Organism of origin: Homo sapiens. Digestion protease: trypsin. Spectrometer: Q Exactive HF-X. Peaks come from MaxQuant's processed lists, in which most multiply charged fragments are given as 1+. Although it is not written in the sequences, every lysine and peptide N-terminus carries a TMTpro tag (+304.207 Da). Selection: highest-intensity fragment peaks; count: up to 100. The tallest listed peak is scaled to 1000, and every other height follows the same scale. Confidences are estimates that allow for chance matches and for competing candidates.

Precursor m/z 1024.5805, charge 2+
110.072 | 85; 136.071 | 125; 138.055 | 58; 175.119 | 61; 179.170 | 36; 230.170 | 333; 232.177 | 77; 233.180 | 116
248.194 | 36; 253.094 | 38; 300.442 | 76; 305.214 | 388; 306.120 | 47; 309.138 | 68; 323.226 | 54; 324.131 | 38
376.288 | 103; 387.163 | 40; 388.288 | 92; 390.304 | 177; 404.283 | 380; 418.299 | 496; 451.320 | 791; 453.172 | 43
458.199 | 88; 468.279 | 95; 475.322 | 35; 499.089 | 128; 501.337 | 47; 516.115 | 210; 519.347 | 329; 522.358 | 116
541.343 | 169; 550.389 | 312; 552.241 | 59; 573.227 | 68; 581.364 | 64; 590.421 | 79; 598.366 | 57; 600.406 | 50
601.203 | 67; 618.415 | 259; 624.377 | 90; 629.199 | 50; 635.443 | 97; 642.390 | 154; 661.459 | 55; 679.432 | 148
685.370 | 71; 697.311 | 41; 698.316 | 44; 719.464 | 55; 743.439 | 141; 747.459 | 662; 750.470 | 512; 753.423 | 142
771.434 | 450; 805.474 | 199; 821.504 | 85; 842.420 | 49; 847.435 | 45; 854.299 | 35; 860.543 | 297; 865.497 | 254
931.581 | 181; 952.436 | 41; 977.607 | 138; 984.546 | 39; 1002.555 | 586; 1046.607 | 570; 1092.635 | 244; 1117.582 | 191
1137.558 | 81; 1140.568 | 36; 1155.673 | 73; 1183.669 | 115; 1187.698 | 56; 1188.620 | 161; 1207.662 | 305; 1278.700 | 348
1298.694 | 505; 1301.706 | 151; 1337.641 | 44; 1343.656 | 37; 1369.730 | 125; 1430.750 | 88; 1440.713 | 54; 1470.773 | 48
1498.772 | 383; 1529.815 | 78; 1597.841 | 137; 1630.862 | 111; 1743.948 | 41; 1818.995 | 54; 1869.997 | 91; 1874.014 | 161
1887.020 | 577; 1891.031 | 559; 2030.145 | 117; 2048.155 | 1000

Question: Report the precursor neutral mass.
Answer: Computed: 2047.146 Da. Method: (m/z − 1.00728) × 2.

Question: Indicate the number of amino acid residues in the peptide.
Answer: Residue count: 13.

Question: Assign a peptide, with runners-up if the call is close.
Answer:
1. LTVELADHDAEVK (almost certain)

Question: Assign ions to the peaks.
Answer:
2048.155 → precursor
451.320 → y1
747.459 → b4
1002.555 → y6
1046.607 → b7
750.470 → y4
1298.694 → b9
418.299 → b1
305.214 → intact tag
1498.772 → b11
519.347 → b2
550.389 → y2
860.543 → b5
618.415 → b3
865.497 → y5
1117.582 → y7
931.581 → b6
390.304 → a1
1188.620 → y8
1301.706 → y9
679.432 → y3
1597.841 → b12
1369.730 → b10
1183.669 → b8
1630.862 → y12
1430.750 → y10
110.072 → immonium H
590.421 → a3
1529.815 → y11
1155.673 → a8
685.370 → b10 2+
719.464 → a4
600.406 → b3-H2O
1470.773 → a11
501.337 → b2-H2O
453.172 → internal-HDAE
984.546 → y6-H2O
253.094 → internal-DH
324.131 → internal-ADH